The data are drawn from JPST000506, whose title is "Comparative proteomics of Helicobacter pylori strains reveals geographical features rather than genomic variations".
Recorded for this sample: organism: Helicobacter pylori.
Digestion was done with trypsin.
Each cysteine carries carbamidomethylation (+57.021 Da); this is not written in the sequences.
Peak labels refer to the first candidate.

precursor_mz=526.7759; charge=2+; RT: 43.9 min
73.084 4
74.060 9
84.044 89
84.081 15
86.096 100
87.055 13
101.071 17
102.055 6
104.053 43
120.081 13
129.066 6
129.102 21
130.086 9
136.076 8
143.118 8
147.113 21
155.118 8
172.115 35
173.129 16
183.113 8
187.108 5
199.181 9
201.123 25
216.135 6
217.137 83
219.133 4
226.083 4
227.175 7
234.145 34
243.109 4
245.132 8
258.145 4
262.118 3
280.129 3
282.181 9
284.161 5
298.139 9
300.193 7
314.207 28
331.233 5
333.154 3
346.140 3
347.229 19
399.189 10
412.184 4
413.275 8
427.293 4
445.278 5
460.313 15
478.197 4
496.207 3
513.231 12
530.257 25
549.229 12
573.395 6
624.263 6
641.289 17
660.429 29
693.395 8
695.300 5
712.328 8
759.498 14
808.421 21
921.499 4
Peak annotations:
imm L/I	86.096
a2	217.137
imm M	104.053
y3-NH3	314.207
y7	808.421
y1	147.113
y1-H2O	129.102
imm K-NH3	84.081
imm F	120.081
imm N	87.055
y1-NH3	130.086
imm T	74.060
b2	245.132
y6	693.395
y4	445.278
y3	331.233
y8	921.499
DTFN internal	478.197
FNA internal	333.154
Candidate: MIDTFNALK
Posterior probability: 0.99
PTMs: none
Monoisotopic mass: 1051.5372 Da
Cleavages seen: 6 of 8
Neutral mass: 1051.537 Da
Residues the ladder does not order: T4-F5, A7-L8